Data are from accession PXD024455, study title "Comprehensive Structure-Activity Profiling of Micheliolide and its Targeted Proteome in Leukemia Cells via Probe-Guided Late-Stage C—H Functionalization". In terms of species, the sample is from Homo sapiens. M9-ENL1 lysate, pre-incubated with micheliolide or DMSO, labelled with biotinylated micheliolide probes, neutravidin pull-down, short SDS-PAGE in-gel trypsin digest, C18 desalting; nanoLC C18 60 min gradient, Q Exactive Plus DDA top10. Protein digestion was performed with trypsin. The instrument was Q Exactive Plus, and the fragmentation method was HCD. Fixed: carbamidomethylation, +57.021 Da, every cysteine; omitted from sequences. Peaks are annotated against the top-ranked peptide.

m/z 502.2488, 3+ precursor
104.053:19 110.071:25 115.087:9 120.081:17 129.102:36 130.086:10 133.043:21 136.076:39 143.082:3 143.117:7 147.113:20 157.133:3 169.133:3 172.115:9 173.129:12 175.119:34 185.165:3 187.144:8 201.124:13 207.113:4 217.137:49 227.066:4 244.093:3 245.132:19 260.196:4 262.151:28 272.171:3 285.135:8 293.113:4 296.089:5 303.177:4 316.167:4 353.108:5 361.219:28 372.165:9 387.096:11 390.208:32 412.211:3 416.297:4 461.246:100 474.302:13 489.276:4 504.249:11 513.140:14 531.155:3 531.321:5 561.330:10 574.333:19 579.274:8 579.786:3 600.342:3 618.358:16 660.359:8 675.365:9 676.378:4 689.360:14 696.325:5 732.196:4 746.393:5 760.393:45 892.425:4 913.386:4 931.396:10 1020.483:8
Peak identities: 110.07 -> H immonium | 120.08 -> F immonium | 133.04 -> C(cam) immonium | 173.13 -> a2 | 175.12 -> y1 | 201.12 -> b2 | 303.18 -> y2 | 372.17 -> internal SFH | 390.21 -> y3 | 461.25 -> y4 | 574.33 -> y5 | 579.27 -> y10(2+) | 675.37 -> y6 | 696.33 -> y12(2+) | 892.43 -> y8 | 913.39 -> b8-H2O | 931.40 -> b8 | 1020.48 -> y9
Top hit: LSFHQGCTIASQR
Conf.: 99%
Mods: only the fixed ones
Chemical formula: C63H101N21O20S
Calculated monoisotopic mass: 1503.7252 Da
Error: -0.4 ppm
Matched intensity: 39%
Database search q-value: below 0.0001
Source protein: CD70 antigen (CD70, P32970)
Taxon: Homo sapiens
Order not fixed by the main ion series: G6-C7